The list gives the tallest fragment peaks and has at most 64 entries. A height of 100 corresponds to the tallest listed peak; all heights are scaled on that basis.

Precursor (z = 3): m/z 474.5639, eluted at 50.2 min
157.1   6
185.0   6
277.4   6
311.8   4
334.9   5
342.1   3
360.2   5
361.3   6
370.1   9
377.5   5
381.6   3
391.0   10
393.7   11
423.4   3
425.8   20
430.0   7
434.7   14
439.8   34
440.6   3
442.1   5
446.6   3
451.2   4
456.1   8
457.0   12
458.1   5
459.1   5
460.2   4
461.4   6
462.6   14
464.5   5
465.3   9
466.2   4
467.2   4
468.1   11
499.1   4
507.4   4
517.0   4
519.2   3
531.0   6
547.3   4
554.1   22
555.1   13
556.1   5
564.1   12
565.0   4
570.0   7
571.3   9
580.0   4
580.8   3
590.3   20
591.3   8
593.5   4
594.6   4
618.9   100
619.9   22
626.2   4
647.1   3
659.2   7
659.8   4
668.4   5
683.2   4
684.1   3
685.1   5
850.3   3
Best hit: ELPAEQAEYCIR, good
Error: +3.0 ppm
Share of listed intensity explained: 19%
Bond coverage: 5 of 11
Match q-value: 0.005
Stretches of unproven order: E1-L2, P3-Q6, C10-R12
Matched peaks: b7^2 at 370.1; y3 at 391.0; b8-18^2 at 425.8; b8^2 at 434.7; y4 at 554.1; y10^2 at 590.3; b6 at 668.4; y5 at 683.2

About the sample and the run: The digestion used trypsin. How were the ions fragmented? By CID. The fragment scans are low resolution (about ±0.5 m/z).